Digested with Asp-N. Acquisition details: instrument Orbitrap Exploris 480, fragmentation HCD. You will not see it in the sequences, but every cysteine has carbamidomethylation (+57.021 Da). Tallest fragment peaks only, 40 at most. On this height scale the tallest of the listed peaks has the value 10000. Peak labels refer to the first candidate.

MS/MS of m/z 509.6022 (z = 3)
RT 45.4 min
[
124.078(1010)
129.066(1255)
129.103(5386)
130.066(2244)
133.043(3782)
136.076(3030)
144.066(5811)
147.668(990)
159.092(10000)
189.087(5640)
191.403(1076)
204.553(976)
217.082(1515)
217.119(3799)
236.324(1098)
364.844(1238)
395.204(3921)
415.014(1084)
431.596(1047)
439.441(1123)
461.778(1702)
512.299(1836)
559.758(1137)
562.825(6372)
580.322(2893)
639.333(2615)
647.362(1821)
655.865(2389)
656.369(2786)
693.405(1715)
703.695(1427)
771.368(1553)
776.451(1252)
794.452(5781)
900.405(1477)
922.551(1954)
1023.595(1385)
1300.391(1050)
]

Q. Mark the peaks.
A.
- imm(Y), 136.076
- imm(W), 159.092
- a2, 189.087
- b2, 217.082
- y7^2+, 461.778
- y8^2+, 512.299
- y9^2+, 562.825
- y4, 580.322
- y10^2+, 655.865
- y10^2+ 13C, 656.369
- y5, 693.405
- y6, 794.452
- y7, 922.551
- y8, 1023.595

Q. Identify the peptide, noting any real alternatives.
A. DTWTTKTLNKRY
Confidence: very strong

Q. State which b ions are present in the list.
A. b2.